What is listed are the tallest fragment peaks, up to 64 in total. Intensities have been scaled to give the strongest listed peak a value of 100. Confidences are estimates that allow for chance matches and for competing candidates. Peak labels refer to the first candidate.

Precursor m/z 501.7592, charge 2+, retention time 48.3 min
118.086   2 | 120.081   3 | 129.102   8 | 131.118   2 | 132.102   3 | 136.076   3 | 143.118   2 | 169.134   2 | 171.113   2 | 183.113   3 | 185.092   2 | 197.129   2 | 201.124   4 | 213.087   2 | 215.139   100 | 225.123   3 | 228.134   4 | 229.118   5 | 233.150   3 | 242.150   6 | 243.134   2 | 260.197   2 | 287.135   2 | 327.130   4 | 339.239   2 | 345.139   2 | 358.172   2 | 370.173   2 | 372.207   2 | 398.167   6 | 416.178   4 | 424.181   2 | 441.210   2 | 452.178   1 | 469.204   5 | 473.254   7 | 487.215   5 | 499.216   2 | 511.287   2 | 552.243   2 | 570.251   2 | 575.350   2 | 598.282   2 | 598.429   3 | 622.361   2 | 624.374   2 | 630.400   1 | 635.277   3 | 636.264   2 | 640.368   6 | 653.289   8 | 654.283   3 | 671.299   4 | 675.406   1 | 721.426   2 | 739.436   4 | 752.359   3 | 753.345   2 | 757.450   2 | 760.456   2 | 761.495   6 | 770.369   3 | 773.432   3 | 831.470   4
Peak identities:
y1 118.086
TV-H2O internal 183.113
y2-H2O 197.129
TV internal 201.124
b2-H2O 213.087
y2 215.139
TNA internal 287.135
b3-H2O 327.130
b3 345.139
TNAA internal 358.172
b4-H2O 398.167
b4 416.178
b5-H2O 469.204
b5 487.215
b6-H2O 570.251
y7-H2O 640.368
b7-H2O 671.299
b8-H2O 770.369
Ranking:
  ETNAATTVPV, 99%
Molecular formula: C42H71N11O17
Calculated monoisotopic mass: 1001.5029 Da
Intensity explained: 55%
Taxon: Homo sapiens
Residues whose order the peaks leave open: E1-N3, T6-V8

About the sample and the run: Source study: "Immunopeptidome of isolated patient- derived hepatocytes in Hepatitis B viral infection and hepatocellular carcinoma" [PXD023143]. The biological material was derived from Homo sapiens. Sample conditions: extract: HLA-I bound peptides (immunoprecipitation). Protease treatment was omitted before the peptides were measured. Mass spectrometer Orbitrap Fusion Lumos, fragmentation HCD.